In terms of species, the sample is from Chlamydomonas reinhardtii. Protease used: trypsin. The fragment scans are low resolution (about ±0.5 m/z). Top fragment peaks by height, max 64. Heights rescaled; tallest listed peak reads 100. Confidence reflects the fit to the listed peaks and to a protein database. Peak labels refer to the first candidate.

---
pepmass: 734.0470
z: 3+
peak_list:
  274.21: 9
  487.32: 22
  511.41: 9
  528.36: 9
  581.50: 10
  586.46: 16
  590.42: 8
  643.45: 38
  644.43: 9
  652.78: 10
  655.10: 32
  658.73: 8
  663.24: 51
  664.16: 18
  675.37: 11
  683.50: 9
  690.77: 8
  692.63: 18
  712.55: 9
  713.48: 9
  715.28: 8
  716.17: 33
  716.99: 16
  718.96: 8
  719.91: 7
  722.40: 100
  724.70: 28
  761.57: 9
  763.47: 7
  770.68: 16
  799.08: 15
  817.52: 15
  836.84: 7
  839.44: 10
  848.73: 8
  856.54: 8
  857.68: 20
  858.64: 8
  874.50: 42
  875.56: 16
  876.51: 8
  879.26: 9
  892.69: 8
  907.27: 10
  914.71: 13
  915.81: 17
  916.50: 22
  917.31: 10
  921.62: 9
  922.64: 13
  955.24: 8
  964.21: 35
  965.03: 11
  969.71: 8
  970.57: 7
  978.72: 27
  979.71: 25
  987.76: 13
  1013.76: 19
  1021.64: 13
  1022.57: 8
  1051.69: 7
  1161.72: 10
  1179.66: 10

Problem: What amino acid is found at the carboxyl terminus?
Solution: R (arginine).

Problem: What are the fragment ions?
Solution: 274.21 [y2+]; 487.32 [y4+]; 586.46 [y5+]; 643.45 [y6+]; 817.52 [y8+]; 763.47 [y15++]; 836.84 [y16++]; 987.76 [y19++]; 528.36 [b5+]; 675.37 [b6+]; 692.63 [b13++]; 857.68 [b17++]; 914.71 [b18++]; 964.21 [b19++]; 1013.76 [b20++]; 713.48 [y7-NH3+]; 683.50 [b13-H2O++]; 770.68 [b15-H2O++]; 799.08 [b16-H2O++]; 848.73 [b17-H2O++]; 955.24 [b19-H2O++]; 581.50 [b11-H2O++ or y12-H2O++]; 590.42 [y12++ or b11++]; 655.10 [b12-H2O++ or y13-H2O++]; 856.54 [b8-H2O+ or y9-H2O+]; 874.50 [y9+ or b8+]; 1021.64 [y10+ or b9+]; 1179.66 [y12+ or b11+]; 644.43 [y6+ iso1]

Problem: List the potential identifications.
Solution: LLTAEFAQFGTFGSSGVNVVR [99%]

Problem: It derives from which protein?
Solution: NTF2 domain-containing protein (CHLRE_02g092400v5, A0A2K3E1D1), residues 377 to 397.